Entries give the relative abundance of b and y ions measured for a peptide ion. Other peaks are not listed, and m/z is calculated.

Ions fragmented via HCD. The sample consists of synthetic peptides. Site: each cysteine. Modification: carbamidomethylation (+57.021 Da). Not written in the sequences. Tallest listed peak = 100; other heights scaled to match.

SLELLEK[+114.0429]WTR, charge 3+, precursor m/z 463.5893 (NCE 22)
175.119[8][y1] 201.123[45][b2] 276.167[15][y2] 330.166[11][b3]
352.696[12][y4++] 462.246[21][y3] 473.759[26][y6++] 530.301[34][y7++]
594.822[100][y8++] 651.364[9][y9++] 704.384[11][y4] 833.426[14][y5]
946.510[10][y6]

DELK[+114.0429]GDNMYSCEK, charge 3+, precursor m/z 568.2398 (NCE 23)
147.113[3][y1] 245.077[49][b2] 262.113[1][y4++] 276.155[2][y2]
300.653[2][b4++] 343.644[11][y5++] 358.161[9][b3] 386.677[1][b6++]
409.165[7][y6++] 436.186[6][y3] 443.699[5][b7++] 466.186[4][y7++]
509.219[8][b8++] 523.218[65][y4] 552.210[8][y9++] 590.751[2][b9++]
600.299[7][b4] 673.279[59][y10++] 686.281[100][y5] 729.821[92][y11++]
772.347[6][b6] 794.343[1][y12++] 817.322[13][y6] 886.390[17][b7]
931.365[3][y7] 1017.431[13][b8] 1046.392[1][y8] 1103.413[7][y9]

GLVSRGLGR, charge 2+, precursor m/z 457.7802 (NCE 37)
171.113[100][b2] 175.119[84][y1] 232.140[14][y2] 270.181[16][b3]
279.677[7][y5++] 323.193[14][y6++] 342.214[2][b7++] 345.224[7][y3]
357.213[5][b4] 372.727[20][y7++] 402.246[82][y4] 429.269[9][y8++]
513.314[18][b5] 570.336[16][b6] 645.379[11][y6] 683.420[18][b7]
740.441[32][b8] 744.448[2][y7]

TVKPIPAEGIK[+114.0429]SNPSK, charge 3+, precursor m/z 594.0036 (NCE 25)
147.113[10][y1] 201.123[18][b2] 234.145[5][y2] 318.708[5][b6++]
331.198[32][y3] 354.226[5][b7++] 387.709[22][y6++] 418.747[15][b8++]
444.251[23][y7++] 445.241[9][y4] 447.258[17][b9++] 472.762[57][y8++]
532.273[62][y5] 537.283[19][y9++] 539.355[32][b5] 621.328[86][y11++]
624.869[17][b11++] 668.385[9][b12++] 707.445[23][b7] 725.407[20][b13++]
726.396[100][y13++] 773.933[4][b14++] 774.410[80][y6] 790.444[86][y14++]
817.449[11][b15++] 836.488[29][b8] 887.495[10][y7] 893.509[50][b9]
944.516[39][y8] 1006.593[17][b10] 1073.559[14][y9] 1144.596[5][y10]
1241.648[18][y11]

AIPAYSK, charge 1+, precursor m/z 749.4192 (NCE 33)
147.113[5][y1] 185.128[2][b2] 234.145[12][y2] 282.181[4][b3]
353.218[5][b4] 397.208[25][y3] 468.245[8][y4] 516.282[3][b5]
565.298[100][y5] 678.382[2][y6]

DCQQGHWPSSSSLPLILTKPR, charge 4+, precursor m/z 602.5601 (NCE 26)
175.119[10][y1] 272.172[6][y2] 276.065[52][b2] 364.245[10][y6++]
400.267[6][y3] 404.123[16][b3] 456.674[10][b7++] 469.313[52][y8++]
499.300[52][y14+++] 501.314[26][y4] 505.201[6][b8++] 532.182[6][b4]
548.717[10][b9++] 561.326[16][y15+++] 569.371[13][y10++] 592.233[6][b10++]
612.887[32][y11++] 614.398[32][y5] 626.019[42][y17+++] 656.403[29][y12++]
668.706[55][y18+++] 679.265[6][b12++] 699.919[32][y13++] 711.392[90][y19+++]
726.262[23][b6] 727.482[16][y6] 748.446[100][y14++] 840.567[10][y7]
840.875[6][b15++] 841.485[10][y15++] 912.342[13][b7] 937.619[48][y8]

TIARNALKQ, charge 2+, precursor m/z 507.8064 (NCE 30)
147.076[57][y1] 215.139[10][b2] 275.171[30][y2] 314.182[4][b6++]
370.724[2][b7++] 388.255[3][y3] 400.741[5][y7++] 434.772[4][b8++]
442.277[3][b4] 457.283[2][y8++] 573.336[2][y5] 627.357[18][b6]
729.437[2][y6] 740.441[100][b7] 800.474[19][y7] 868.536[66][b8]

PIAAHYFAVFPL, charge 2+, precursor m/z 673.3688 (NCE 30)
211.144[32][b2] 229.155[100][y2] 282.181[3][b3] 376.223[14][y3]
400.708[12][b7++] 436.227[10][b8++] 485.761[3][b9++] 490.277[6][b5]
653.341[9][b6] 800.409[31][b7] 871.446[21][b8] 970.515[25][b9]
1117.583[18][b10]

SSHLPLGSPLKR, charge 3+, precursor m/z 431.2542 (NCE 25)
175.071[11][b2] 175.119[11][y1] 257.179[89][y4++] 261.637[7][b5++]
300.695[21][y5++] 303.214[11][y2] 312.130[46][b3] 329.206[7][y6++]
390.206[7][b8++] 416.298[18][y3] 434.274[100][y8++] 490.816[43][y9++]
513.351[89][y4] 522.267[14][b5] 559.346[18][y10++] 600.383[14][y5]
635.351[7][b6] 657.404[50][y6] 692.373[18][b7] 770.488[11][y7]
779.405[11][b8] 867.541[14][y8]

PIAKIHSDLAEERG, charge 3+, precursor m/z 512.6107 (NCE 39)
211.144[32][b2] 232.140[22][y2] 282.181[7][b3] 361.183[54][y3]
410.276[3][b4] 431.743[10][b8++] 490.226[19][y4] 507.236[53][y9++]
561.263[51][y5] 563.778[9][y10++] 627.826[9][y11++] 663.344[19][y12++]
674.347[68][y6] 719.886[10][y13++] 789.374[39][y7] 876.406[100][y8]
1013.465[72][y9] 1126.549[17][y10]

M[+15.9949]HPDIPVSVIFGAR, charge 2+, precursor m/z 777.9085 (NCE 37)
175.119[15][y1] 285.102[49][b2] 303.178[3][y3] 382.154[1][b3]
450.246[5][y4] 473.279[2][y9++] 497.181[11][b4] 563.330[4][y5]
610.265[4][b5] 662.398[3][y6] 704.391[1][y13++] 749.430[8][y7]
848.499[4][y8] 945.552[74][y9] 1058.636[47][y10] 1173.663[10][y11]
1270.715[100][y12]